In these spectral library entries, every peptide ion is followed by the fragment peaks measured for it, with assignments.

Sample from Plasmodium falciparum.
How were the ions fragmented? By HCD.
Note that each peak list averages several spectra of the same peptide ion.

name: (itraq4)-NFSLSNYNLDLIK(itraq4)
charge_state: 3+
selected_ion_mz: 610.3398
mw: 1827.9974
110.071=10
129.102=5
136.076=80 "immonium Y"
143.118=6
145.108=13 "cleaved tag"
199.181=5
200.140=7 "internal NL-28"
201.124=9 "internal SL"
202.083=4 "internal SN"
228.135=9 "internal NL"
228.183=4
229.119=7 "internal LD"
250.119=4 "internal NY-28"
259.153=12 "b1"
278.114=10 "internal NY"
289.212=5
291.216=100 "y1"
343.162=4 "internal NLD"
346.177=5
388.268=14
404.300=61 "y2"
406.221=10 "b2"
475.243=21 "b3-18"
485.742=6
493.254=25 "b3"
517.384=38 "y3"
578.344=6 "a4"
588.328=19 "b4-18"
599.305=5
606.339=20 "b4"
632.411=39 "y4"
675.359=18 "b5-18"
693.370=12 "b5"
745.497=11 "y5"
779.414=4 "a6"
789.402=14 "b6-18"
807.414=35 "b6"
859.539=7 "y6"
970.477=9 "b7"
1084.520=7 "b8"
END
Match confidence: near certain

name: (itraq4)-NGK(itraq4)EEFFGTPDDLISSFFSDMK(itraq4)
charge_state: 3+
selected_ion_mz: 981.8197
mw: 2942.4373
110.071=7
136.075=11
145.108=17 "cleaved tag"
201.123=6 "internal IS"
213.087=16 "internal PD"
226.117=14
291.214=71 "y1"
328.113=57 "internal PDD"
404.298=8
409.733=7
413.202=10
422.255=100 "y2"
423.731=28 "b5^2"
441.197=13 "internal PDDL"
483.267=18
497.265=28 "b6^2"
537.282=13 "y3"
556.801=22
570.799=20 "b7^2"
588.371=9 "b3"
599.309=36 "b8^2"
624.313=31 "y4"
626.828=8
627.823=16
635.835=15
640.829=32 "b9-18^2"
649.833=19 "b9^2"
717.411=13 "b4"
755.874=8 "b11^2"
771.381=23 "y5"
804.380=12 "b12-18^2"
813.386=43 "b12^2"
846.455=18 "b5"
869.927=7 "b13^2"
918.449=13 "y6"
965.525=8 "a6"
993.523=13 "b6"
1005.480=11 "y7"
1092.510=22 "y8"
1205.593=6 "y9"
END
Match confidence: near certain

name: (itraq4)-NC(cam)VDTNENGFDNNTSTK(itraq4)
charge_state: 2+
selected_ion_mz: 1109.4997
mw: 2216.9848
102.055=8 "immonium E"
110.071=13
129.102=17
136.062=26
136.076=8
138.055=7
145.108=32 "cleaved tag"
152.057=100
175.119=11
212.067=24
228.182=7
229.093=30 "internal NN"
230.078=10 "internal DN"
259.153=43 "b1"
291.215=89 "y1"
307.033=21
391.188=24 "a2"
392.263=40 "y2"
403.054=11
404.299=19
405.258=18
419.183=67 "b2"
427.243=23
479.296=44 "y3"
490.257=22 "a3"
518.252=35 "b3"
580.343=28 "y4"
633.279=97 "b4"
694.386=12 "y5"
716.314=10 "b5-18"
734.326=21 "b5"
808.430=47 "y6"
848.370=27 "b6"
923.448=13 "y7"
977.413=31 "b7"
1092.446=23
1101.486=10
1127.546=81 "y9"
1242.570=29
1371.603=7
END
Match confidence: near certain

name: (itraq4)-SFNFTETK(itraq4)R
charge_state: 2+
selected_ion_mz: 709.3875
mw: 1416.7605
110.071=13
145.108=23 "cleaved tag"
145.114=9
156.077=8
173.517=17
175.119=38 "y1"
204.147=16 "a1"
232.141=30 "b1"
276.156=15
291.216=12
359.206=12
379.210=10 "b2"
419.222=8
447.215=15
456.331=12
458.275=17
474.257=26
493.253=27 "b3"
529.808=11
548.364=24 "y3"
548.846=8
603.049=10
612.328=14 "a4"
628.838=10
640.322=19 "b4"
677.408=12 "y4"
679.371=13
687.376=14
699.388=8
699.877=14
700.381=35 "prec-18^2"
700.877=63 "prec-17^2"
778.455=32 "y5"
925.526=28 "y6"
1022.540=13 "y7-17"
1039.568=31 "y7"
1186.636=35 "y8"
1255.662=12
1256.644=19
1273.666=100
END
Match confidence: near certain